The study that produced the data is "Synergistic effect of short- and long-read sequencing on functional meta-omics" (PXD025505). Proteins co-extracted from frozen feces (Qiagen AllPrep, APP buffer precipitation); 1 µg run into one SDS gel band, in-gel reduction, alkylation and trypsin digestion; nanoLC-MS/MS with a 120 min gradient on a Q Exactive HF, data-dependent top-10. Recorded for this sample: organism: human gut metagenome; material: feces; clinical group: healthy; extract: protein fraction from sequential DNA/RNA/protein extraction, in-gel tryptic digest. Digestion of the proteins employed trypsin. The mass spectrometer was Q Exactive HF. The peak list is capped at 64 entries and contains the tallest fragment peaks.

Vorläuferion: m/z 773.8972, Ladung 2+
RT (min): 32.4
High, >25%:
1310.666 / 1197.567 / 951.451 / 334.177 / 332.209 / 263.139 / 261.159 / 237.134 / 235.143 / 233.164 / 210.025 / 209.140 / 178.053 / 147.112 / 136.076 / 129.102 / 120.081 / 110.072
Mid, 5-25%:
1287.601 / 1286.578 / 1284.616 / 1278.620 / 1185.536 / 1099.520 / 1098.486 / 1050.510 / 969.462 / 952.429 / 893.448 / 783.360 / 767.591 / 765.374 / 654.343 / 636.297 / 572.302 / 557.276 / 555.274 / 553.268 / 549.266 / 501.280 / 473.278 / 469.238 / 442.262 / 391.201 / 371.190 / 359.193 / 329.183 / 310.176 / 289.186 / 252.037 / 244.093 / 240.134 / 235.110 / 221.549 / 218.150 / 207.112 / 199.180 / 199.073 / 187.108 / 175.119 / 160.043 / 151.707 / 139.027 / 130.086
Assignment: HVISVQNDVGTSYK
Confidence in the match: strong
Modified residues: none
Monoisotopic mass: 1545.7787 Da
Cleavages seen: 6 of 13
Assigned peaks:
  110.072 immonium H
  129.102 y1-18
  130.086 y1-17
  136.076 immonium Y
  147.112 y1
  209.140 a2
  237.134 b2
  310.176 y2
  332.209 b3-18
  555.274 y5
  654.343 y6
  765.374 precursor-17^2
  893.448 b8
  1197.567 y11
  1310.666 y12